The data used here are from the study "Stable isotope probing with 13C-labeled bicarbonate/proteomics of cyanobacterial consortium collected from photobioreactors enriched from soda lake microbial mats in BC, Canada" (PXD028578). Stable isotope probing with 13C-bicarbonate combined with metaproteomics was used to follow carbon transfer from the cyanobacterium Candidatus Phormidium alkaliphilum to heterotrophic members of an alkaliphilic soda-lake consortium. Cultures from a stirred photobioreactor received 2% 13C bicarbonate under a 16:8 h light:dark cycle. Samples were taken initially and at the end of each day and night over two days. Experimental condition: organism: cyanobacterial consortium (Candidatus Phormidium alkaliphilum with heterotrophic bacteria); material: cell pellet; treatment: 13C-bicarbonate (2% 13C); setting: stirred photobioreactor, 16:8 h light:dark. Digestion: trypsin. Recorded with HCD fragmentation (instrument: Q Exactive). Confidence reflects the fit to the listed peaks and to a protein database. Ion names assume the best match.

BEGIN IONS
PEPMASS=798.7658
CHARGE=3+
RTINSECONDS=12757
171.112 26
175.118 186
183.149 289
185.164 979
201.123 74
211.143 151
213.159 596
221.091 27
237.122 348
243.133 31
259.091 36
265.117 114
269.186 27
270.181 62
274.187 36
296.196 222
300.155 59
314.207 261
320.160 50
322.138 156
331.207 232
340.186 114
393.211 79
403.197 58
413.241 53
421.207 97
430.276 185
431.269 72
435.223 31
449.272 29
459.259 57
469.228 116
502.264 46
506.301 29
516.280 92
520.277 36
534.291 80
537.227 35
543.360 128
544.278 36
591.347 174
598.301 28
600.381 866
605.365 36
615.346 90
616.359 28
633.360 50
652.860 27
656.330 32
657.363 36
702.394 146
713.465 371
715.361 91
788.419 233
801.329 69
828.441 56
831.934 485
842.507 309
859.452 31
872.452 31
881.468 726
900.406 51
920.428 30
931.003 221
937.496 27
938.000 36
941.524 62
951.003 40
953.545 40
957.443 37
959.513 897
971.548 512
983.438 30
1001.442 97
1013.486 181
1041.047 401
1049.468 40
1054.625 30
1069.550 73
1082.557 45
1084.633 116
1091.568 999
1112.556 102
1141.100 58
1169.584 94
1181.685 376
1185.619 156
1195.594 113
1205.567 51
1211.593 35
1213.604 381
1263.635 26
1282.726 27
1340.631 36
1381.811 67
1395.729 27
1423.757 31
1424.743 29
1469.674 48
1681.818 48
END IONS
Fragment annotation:
- int. IG, 171.112
- y1, 175.118
- int. PI-CO, 183.149
- a2, 185.164
- int. VT, 201.123
- int. PI, 211.143
- b2, 213.159
- int. YG, 221.091
- int. TY-CO, 237.122
- int. IE, 243.133
- int. EE, 259.091
- int. TY, 265.117
- int. GLV, 270.181
- y2, 274.187
- b3-H2O, 296.196
- int. EIG, 300.155
- b3, 314.207
- int. YGV, 320.160
- int. TYG, 322.138
- y3, 331.207
- int. PIE, 340.186
- y8-NH3^2+, 413.241
- int. VTYG, 421.207
- y4, 430.276
- b4-H2O, 459.259
- int. PIEE, 469.228
- b5-H2O, 516.280
- b5, 534.291
- y5, 543.360
- y11^2+, 591.347
- y6, 600.381
- a6, 605.365
- b6-H2O, 615.346
- b6, 633.360
- y7, 713.465
- y15^2+, 788.419
- y16^2+, 831.934
- y8, 842.507
- y17^2+, 881.468
- y18^2+, 931.003
- y19-NH3^2+, 951.003
- y9-H2O, 953.545
- y19^2+, 959.513
- y9, 971.548
- b10, 1013.486
- y20^2+, 1041.047
- y21-H2O^2+, 1082.557
- y10, 1084.633
- y21^2+, 1091.568
- b11, 1112.556
- y22^2+, 1141.100
- y11, 1181.685
- b12-H2O, 1195.594
- b12, 1213.604
- y12, 1282.726
- y13, 1381.811
- b16, 1681.818
Ranking:
1. LVTYGVVSGDVTPIEEIGLVGVR, carrying a sodium ion in place of a proton (+21.982 Da) at an undetermined site [good, 90%]